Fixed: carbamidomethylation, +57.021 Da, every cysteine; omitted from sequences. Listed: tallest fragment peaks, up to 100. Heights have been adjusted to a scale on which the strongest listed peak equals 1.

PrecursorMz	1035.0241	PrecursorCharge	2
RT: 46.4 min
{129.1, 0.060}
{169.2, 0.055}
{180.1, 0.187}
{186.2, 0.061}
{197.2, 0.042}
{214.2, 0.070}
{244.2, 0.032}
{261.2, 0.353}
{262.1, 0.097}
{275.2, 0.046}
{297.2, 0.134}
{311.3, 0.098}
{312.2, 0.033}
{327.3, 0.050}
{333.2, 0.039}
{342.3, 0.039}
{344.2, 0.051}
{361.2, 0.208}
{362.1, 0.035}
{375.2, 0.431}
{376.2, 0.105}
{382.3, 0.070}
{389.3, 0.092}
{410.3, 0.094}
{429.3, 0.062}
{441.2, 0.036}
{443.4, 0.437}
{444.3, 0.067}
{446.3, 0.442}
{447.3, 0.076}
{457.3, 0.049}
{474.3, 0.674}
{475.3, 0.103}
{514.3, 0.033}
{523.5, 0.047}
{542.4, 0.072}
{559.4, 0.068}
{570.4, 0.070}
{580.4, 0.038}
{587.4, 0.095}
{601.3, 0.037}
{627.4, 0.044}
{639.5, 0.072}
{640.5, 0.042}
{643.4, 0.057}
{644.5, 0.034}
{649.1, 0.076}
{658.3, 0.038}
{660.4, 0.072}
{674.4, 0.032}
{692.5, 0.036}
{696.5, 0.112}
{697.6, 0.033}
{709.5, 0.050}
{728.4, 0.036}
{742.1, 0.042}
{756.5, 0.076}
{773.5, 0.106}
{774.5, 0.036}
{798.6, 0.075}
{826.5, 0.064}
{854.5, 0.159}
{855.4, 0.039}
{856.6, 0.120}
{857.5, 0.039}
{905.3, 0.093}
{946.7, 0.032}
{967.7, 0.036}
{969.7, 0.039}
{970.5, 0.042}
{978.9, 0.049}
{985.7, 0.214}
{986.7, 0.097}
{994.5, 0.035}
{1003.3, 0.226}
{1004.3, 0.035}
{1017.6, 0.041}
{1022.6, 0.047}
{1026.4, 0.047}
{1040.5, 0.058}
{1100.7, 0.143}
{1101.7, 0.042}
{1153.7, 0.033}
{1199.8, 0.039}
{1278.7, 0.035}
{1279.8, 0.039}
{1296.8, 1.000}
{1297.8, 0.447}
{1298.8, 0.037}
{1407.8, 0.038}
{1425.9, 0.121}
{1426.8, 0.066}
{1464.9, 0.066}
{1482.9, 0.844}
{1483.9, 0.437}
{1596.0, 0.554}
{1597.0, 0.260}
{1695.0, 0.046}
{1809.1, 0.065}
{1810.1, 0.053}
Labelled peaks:
y1-H2O 129.1
b2 261.2
y2 275.2
b3 375.2
b3 13C 376.2
y4 443.4
y4 13C 444.3
a4 446.3
b4-NH3 457.3
b4 474.3
b4 13C 475.3
y5 542.4
a5 559.4
b5-NH3 570.4
b5 587.4
b6-NH3 627.4
y6 639.5
b6 644.5
y12^2 649.1
y7 696.5
y7 13C 697.6
y14^2 742.1
b7-NH3 756.5
b7 773.5
b7 13C 774.5
y15^2 798.6
y8 856.6
y8 13C 857.5
y17^2 905.3
y9-H2O 967.7
b9 969.7
y9 985.7
y9 13C 986.7
y10 1100.7
y10 13C 1101.7
y11 1199.8
y12-H2O 1278.7
y12-NH3 1279.8
y12 1296.8
y12 13C 1297.8
y13-H2O 1407.8
y13 1425.9
y13 13C 1426.8
y14 1482.9
y14 13C 1483.9
y15 1596.0
y15 13C 1597.0
y16 1695.0
y17 1809.1
y17 13C 1810.1
Top candidate: IM[Oxidation]NVIGEPVDECGPVPAKK (confident, 99%)
PTMs: oxidation on M2
Calculated mass: 2068.0333 Da
Cleavages seen: 15 of 18
Protein match: ATP synthase subunit beta (ATPB, A0A125YYY5)
Precursor neutral mass: 2068.034 Da

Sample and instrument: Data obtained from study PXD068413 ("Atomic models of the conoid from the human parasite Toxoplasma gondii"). The sample was taken from Toxoplasma gondii. enzyme=trypsin. Measurements were performed with Orbitrap Eclipse as the instrument. The fragment scans are low resolution (about ±0.5 m/z).